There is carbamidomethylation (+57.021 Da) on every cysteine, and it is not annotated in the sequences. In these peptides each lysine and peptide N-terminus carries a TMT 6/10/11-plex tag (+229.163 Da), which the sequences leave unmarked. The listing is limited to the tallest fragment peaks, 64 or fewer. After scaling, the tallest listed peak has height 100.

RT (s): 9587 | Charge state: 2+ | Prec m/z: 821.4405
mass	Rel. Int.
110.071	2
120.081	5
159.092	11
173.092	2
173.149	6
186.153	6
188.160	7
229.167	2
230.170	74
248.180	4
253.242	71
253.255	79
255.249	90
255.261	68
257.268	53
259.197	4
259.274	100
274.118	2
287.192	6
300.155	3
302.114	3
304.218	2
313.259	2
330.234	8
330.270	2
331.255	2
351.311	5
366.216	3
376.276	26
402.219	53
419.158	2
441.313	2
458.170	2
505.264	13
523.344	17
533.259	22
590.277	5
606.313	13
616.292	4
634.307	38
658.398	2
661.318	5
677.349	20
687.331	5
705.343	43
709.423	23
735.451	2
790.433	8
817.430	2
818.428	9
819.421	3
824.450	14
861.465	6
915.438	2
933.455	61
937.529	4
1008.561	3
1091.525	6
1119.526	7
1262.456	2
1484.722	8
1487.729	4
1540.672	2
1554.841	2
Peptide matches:
1. GDMTAIDWFK, probability 99%
Formula: C70[13C]8H118N14[15N]2O20S
Calculated monoisotopic mass: 1640.8638 Da
Mass error: +1.6 ppm
Matched intensity: 46%
Bonds covered: 9 of 9
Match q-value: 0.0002
Order not fixed by the main ion series: none
Fragment ions: 120.08: Imm-F | 159.09: Imm-W | 230.17: whole tag | 259.20: a1 | 287.19: b1 | 300.16: int AID | 376.28: y1 | 402.22: b2 | 419.16: int DMTA | 505.26: a3 | 523.34: y2 | 533.26: b3 | 606.31: a4 | 616.29: b4-H2O | 634.31: b4 | 677.35: a5 | 687.33: b5-H2O | 705.34: b5 | 709.42: y3 | 790.43: a6 | 818.43: b6 | 824.45: y4 | 915.44: b7-H2O | 933.46: b7 | 937.53: y5 | 1119.53: b8

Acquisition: Sample from Mytilus galloprovincialis. Sample conditions: material: oocytes; multiplexed conditions: seawater control, DMSO 1.5 M, ethylene glycol 1.5 M, each cryoprotectant with flash freezing or monitored slow freezing; fraction: 6. Peptides were produced with trypsin as the protease. Instrument of acquisition: LTQ Orbitrap Elite.